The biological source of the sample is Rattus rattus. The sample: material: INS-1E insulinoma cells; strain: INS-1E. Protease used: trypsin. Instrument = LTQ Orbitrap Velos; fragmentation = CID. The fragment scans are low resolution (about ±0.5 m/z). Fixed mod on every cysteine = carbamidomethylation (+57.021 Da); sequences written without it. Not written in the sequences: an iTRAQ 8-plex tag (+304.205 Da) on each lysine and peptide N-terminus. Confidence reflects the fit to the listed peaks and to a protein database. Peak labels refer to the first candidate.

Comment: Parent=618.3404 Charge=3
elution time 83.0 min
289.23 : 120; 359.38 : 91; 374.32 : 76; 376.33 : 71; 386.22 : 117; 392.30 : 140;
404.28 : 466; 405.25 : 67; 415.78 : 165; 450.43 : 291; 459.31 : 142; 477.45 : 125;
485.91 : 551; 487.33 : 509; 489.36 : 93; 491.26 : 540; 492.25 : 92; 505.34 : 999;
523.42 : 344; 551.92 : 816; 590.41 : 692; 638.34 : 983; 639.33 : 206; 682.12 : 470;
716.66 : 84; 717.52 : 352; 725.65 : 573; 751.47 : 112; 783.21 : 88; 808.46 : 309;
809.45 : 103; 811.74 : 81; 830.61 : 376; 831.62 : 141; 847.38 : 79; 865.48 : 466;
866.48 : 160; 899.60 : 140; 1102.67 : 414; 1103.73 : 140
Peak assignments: 289.23 = y3, 404.28 = y4, 491.26 = y5, 638.34 = y6, 751.47 = y7, 808.46 = y8, 865.48 = y9, 376.33 = b1, 489.36 = b2, 717.52 = b4, 359.38 = b4++, 830.61 = b5, 415.78 = b5++, 459.31 = b6++, 523.42 = b8++, 1102.67 = b9, 551.92 = b9++, 682.12 = b11++, 725.65 = b12++, 783.21 = b13++, 811.74 = b14++, 386.22 = y4-H2O, 847.38 = y9-H2O, 899.60 = b6-H2O, 716.66 = b12-H2O++, 590.41 = a3, 405.25 = y4 isotope, 492.25 = y5 isotope, 639.33 = y6 isotope, 809.45 = y8 isotope, 831.62 = b5 isotope, 866.48 = y9 isotope, 1103.73 = b9 isotope
Possible sequences:
1. ALEVLSAGGLFSDGGR, 99%
Molecular formula: C74[13C]7H133N22[15N]O26
Monoisotopic mass: 1851.9997 Da
Bonds covered: 13 of 15
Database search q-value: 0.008
Peptide ends: one end was not made by the enzyme
Residues whose order the peaks leave open: E3-V4, G15-R16